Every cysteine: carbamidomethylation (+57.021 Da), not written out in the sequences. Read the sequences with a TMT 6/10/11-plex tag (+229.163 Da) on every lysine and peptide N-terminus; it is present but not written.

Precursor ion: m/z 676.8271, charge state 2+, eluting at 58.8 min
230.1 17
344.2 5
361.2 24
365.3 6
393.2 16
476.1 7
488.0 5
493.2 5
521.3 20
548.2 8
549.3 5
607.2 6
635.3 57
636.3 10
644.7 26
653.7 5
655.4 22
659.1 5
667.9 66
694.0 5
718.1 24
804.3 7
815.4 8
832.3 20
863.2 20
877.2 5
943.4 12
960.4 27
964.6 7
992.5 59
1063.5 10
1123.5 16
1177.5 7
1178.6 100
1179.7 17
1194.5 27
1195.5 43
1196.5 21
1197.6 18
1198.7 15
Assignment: YQNPMEADR (99%)
Theoretical neutral mass: 1351.6393 Da; Precursor mass error: +0.2 ppm; Intensity explained: 64%; Bonds covered: 6 of 8; Source protein: Snare protein YKT6 (PAPYR_4661, A0ABQ8UMY1); Protein positions: 141-149; Organism: Paratrimastix pyriformis; Precursor neutral mass: 1351.640 Da; Order not fixed by the main ion series: P4-E6
Ions assigned: 361.2: y(3), 718.1: y(6), 832.3: y(7), 960.4: y(8), 393.2: b(1), 521.3: b(2), 635.3: b(3), 992.5: b(6), 1063.5: b(7), 1178.6: b(8), 344.2: y(3)-NH3, 815.4: y(7)-NH3, 943.4: y(8)-NH3, 365.3: a(1), 493.2: a(2), 607.2: a(3), 964.6: a(6), 667.9: precursor-H2O²⁺, 636.3: b(3) iso1, 1179.7: b(8) iso1

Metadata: Sample origin: Paratrimastix pyriformis. Sample conditions: material: cells; tmt channels: differential centrifugation subcellular fractions (LOPIT). The protease here was trypsin. MS/MS on Orbitrap Fusion, fragmentation by CID. Low-resolution MS/MS; allow 0.5 m/z on fragment masses.